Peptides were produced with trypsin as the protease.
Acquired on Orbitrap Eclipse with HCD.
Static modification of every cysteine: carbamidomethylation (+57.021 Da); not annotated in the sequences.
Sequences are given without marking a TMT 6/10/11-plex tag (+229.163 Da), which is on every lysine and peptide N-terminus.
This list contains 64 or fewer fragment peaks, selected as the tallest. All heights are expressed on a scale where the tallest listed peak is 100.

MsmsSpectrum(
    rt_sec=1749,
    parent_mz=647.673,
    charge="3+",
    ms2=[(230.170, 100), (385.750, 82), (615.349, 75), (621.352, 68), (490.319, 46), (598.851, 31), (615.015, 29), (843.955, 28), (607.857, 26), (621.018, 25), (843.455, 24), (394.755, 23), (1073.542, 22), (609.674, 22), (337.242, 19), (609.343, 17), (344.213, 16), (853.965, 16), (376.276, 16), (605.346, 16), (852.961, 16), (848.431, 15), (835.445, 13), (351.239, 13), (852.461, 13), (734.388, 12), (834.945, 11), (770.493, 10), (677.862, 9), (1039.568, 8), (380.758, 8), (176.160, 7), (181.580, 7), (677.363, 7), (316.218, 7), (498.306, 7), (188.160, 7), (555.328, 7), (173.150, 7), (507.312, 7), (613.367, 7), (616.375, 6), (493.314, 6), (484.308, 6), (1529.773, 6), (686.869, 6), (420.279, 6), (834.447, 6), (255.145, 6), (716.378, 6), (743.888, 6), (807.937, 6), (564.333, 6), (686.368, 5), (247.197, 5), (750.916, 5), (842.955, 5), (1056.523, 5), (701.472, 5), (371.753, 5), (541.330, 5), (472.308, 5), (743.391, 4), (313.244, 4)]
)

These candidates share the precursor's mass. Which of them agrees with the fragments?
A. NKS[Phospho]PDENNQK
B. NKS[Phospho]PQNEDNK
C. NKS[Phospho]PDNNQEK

B, sequence NKS[Phospho]PQNEDNK.

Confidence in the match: 99%
Peak labels: tag ion (230.17), a(1) (316.22), b(1) (344.21), b(2)²⁺ (351.24), y(1) (376.28), b(3)-H3PO4²⁺ (385.75), y(2)-H2O (472.31), y(2) (490.32), b(5)-H3PO4²⁺ (498.31), b(6)-H3PO4²⁺ (555.33), y(3) (605.35), precursor-H3PO4³⁺ (615.02), b(8)-H3PO4²⁺ (677.36), b(8)-H3PO4²⁺ isotope (677.86), b(2) (701.47), y(4)-H2O (716.38), y(4) (734.39), b(3)-H3PO4 (770.49), y(5) (848.43), y(7)-NH3 (1056.52), y(7) (1073.54)